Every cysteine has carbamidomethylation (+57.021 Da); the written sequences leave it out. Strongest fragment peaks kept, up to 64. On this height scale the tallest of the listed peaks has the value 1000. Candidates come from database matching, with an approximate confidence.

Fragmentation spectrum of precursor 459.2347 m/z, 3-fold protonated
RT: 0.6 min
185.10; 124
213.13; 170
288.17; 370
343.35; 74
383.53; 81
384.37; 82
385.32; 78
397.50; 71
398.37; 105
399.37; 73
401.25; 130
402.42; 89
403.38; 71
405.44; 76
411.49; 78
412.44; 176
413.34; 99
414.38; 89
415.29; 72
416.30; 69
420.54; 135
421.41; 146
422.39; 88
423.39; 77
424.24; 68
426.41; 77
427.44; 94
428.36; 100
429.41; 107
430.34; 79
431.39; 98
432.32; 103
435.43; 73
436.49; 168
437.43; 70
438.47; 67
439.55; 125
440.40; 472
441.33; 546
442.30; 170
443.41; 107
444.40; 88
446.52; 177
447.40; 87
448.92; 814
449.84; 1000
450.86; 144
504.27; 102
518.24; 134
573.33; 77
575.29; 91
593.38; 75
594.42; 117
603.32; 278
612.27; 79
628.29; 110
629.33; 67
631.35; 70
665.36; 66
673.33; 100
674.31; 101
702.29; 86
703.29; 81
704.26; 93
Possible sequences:
* AVAVGM(ox)QQADTLR, probability 90%
Monoisotopic mass: 1374.6925 Da; Error: -7.5 ppm; Explained intensity: 14%; Bond coverage: 7 of 12; Order taken from the database: A1-V2, A3-V4, M6-Q7, D10-T11, L12-R13
Annotation:
288.17: y2
504.27: y4
575.29: y5
518.24: y9++
603.32: y11++
398.37: b5
673.33: b7
401.25: b8++

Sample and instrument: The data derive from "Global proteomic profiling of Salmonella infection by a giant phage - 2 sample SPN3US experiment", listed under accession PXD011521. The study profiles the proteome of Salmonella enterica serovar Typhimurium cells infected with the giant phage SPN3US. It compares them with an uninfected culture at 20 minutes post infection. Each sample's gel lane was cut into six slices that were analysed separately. The digestion used trypsin. Data acquired on LTQ Orbitrap Velos. Fragment tolerance: 0.5 m/z.